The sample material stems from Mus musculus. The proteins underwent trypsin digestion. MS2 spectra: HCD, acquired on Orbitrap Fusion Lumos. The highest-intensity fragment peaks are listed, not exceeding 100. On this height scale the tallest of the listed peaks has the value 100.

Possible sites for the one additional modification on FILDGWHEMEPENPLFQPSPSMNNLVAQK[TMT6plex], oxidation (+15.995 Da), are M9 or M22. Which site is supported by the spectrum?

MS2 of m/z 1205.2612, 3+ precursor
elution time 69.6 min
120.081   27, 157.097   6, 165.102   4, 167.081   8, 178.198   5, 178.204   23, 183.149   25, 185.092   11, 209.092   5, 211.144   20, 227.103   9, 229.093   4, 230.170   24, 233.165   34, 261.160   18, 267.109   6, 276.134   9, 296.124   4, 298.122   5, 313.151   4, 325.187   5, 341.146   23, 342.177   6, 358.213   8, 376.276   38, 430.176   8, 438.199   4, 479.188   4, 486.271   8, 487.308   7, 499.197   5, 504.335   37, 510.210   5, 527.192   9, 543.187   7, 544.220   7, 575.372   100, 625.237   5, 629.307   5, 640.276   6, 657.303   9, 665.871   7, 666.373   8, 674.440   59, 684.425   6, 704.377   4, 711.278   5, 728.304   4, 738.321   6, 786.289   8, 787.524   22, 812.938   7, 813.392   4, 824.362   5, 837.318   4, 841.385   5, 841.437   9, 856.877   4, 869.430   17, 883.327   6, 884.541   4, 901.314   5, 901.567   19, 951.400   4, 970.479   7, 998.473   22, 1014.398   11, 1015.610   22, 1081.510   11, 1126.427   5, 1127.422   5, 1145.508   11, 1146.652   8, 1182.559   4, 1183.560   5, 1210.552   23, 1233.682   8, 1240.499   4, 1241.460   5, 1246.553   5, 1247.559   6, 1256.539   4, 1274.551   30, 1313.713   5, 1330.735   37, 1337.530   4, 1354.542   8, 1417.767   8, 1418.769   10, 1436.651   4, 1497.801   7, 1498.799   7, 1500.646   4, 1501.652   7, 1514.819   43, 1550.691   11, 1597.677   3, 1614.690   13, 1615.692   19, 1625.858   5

The answer is M9, corresponding to FILDGWHEM[Oxidation]EPENPLFQPSPSMNNLVAQK[TMT6plex]. Judged by b10 at 1274.551, y10 at 1330.735 and y12 at 1514.819, the fit is to M9 and not to M22.

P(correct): 0.99
Fragment ions: 120.081 (immonium F), 157.097 (int. PS-28), 167.081 (int. PS-18), 183.149 (int. PL-28), 185.092 (int. PS), 209.092 (int. EP-18), 211.144 (int. PL), 227.103 (int. EP), 229.093 (int. NN), 230.170 (intact tag), 233.165 (a2), 261.160 (b2), 267.109 (int. HE), 276.134 (int. FQ), 313.151 (int. QPS), 325.187 (int. NPL), 341.146 (int. PEN), 342.177 (int. NNL), 358.213 (int. PLF), 376.276 (y1), 430.176 (int. PSMN), 438.199 (int. PENP), 486.271 (int. PLFQ), 487.308 (y2-17), 504.335 (y2), 510.210 (int. GWHE), 543.187 (int. HEM[Oxidation]E), 544.220 (int. PSMNN), 575.372 (y3), 657.303 (int. PSMNNL), 665.871 (y10(2+)), 666.373 (y10(2+) 13C), 674.440 (y4), 787.524 (y5), 812.938 (y13-18(2+)), 841.437 (a7), 869.430 (b7), 884.541 (y6-17), 901.567 (y6), 970.479 (a8), 998.473 (b8), 1015.610 (y7), 1081.510 (b9-64), 1145.508 (b9), 1146.652 (y8), 1210.552 (b10-64), 1233.682 (y9), 1246.553 (a10), 1247.559 (a10 13C), 1256.539 (b10-18), 1274.551 (b10), 1313.713 (y10-17), 1330.735 (y10), 1417.767 (y11), 1418.769 (y11 13C), 1436.651 (b12-64), 1497.801 (y12-17), 1498.799 (y12-17 13C), 1500.646 (b12), 1501.652 (b12 13C), 1514.819 (y12), 1550.691 (b13-64), 1597.677 (b13-17), 1614.690 (b13), 1615.692 (b13 13C), 1625.858 (y13-17)